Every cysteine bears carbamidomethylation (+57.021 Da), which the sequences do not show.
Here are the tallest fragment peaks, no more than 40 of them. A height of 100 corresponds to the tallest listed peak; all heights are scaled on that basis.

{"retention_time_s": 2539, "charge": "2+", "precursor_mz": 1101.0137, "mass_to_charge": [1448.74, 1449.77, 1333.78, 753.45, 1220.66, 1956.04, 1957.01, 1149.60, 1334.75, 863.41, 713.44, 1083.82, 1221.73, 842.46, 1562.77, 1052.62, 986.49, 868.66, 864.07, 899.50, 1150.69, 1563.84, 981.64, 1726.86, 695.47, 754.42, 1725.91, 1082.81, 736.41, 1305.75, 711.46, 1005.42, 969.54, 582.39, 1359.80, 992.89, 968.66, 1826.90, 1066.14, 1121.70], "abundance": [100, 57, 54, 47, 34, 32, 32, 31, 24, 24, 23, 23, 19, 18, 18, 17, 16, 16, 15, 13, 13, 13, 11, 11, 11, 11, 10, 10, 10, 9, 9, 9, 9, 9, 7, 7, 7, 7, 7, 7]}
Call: [-17.0265]-QSGLGREMGSYALDNYTEVK
Confidence: 99%
Molecular formula: C94H145N25O34S
Mass error: +1.0 ppm
Taxon: Bacillus subtilis
Precursor neutral mass: 2200.013 Da
Order not fixed by the main ion series: Q1-R6, V19-K20
Peaks accounted for: b6 = 582.39; b7 = 711.46; y6-17 = 736.41; y6 = 753.45; y6 M+1 = 754.42; b8 = 842.46; b16^2 = 863.41; y7 = 868.66; b9 = 899.50; b10-18 = 968.66; b10-17 = 969.54; y8 = 981.64; b10 = 986.49; y18-18^2 = 992.89; y9 = 1052.62; a11 = 1121.70; b11 = 1149.60; b11 M+1 = 1150.69; b12 = 1220.66; b12 M+1 = 1221.73; a13 = 1305.75; b13 = 1333.78; b13 M+1 = 1334.75; y12 = 1359.80; b14 = 1448.74; b14 M+1 = 1449.77; b15 = 1562.77; b15 M+1 = 1563.84; b16 = 1725.91; b16 M+1 = 1726.86; b17 = 1826.90; b18 = 1956.04; b18 M+1 = 1957.01

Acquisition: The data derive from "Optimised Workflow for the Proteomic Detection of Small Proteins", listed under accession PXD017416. The sample was taken from Bacillus subtilis subsp. subtilis str. 168. Experimental condition: strain: 168 trp+; material: cells (intracellular proteins); extract: Lys-C digest; method: LTQ Orbitrap Elite, CID. Fragmentation technique: CID. Fragment m/z values are accurate only to about 0.5.